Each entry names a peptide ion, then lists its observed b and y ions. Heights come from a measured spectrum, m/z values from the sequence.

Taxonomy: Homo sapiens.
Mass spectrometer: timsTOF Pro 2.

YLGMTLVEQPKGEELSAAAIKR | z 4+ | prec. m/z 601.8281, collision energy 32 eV
[277.155,100%] (b2);
[279.690,100%] (y5 2+);
[334.176,55%] (b3);
[487.335,31%] (y4);
[558.372,82%] (y5);
[629.409,78%] (y6);
[659.347,80%] (b12 2+);
[685.394,36%] (y13 2+);
[716.441,18%] (y7);
[778.417,18%] (b7);
[829.525,45%] (y8);
[863.478,70%] (y16 2+);
[1144.632,50%] (y11);
[1369.780,34%] (y13)

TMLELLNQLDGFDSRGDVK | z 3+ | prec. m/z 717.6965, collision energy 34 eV
[233.095,39%] (b2);
[246.181,19%] (y2);
[346.180,42%] (b3);
[462.233,38%] (y8 2+);
[475.222,50%] (b4);
[548.257,45%] (y10 2+);
[588.306,8%] (b5);
[604.799,24%] (y11 2+);
[661.363,19%] (y6);
[668.828,9%] (y12 2+);
[701.390,7%] (b6);
[725.850,100%] (y13 2+);
[776.390,48%] (y7);
[782.392,19%] (y14 2+);
[838.934,51%] (y15 2+);
[903.455,54%] (y16 2+);
[959.997,64%] (y17 2+);
[980.480,22%] (y9);
[1025.517,17%] (y18 2+);
[1095.506,15%] (y10);
[1208.591,7%] (y11);
[1336.649,18%] (y12);
[1450.692,17%] (y13);
[1563.776,9%] (y14)

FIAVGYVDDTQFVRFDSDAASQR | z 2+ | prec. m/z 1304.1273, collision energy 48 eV
[431.265,100%] (b4);
[532.284,54%] (y5);
[980.472,26%] (b9);
[996.438,20%] (y9);
[1627.782,84%] (y14)

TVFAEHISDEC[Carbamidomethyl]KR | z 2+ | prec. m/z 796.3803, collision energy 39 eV
[303.214,100%] (y2);
[463.245,16%] (y3);
[592.287,44%] (y4);
[685.330,72%] (b6);
[707.314,30%] (y5);
[794.346,33%] (y6);
[798.414,11%] (b7);
[907.430,63%] (y7);
[1000.473,25%] (b9);
[1044.489,73%] (y8);
[1173.532,13%] (y9);
[1244.569,54%] (y10);
[1391.637,15%] (y11)

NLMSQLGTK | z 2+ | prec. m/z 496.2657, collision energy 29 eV
[248.160,31%] (y2);
[305.182,36%] (y3);
[359.175,24%] (b3);
[418.266,50%] (y4);
[546.325,9%] (y5);
[633.357,64%] (y6);
[764.397,100%] (y7)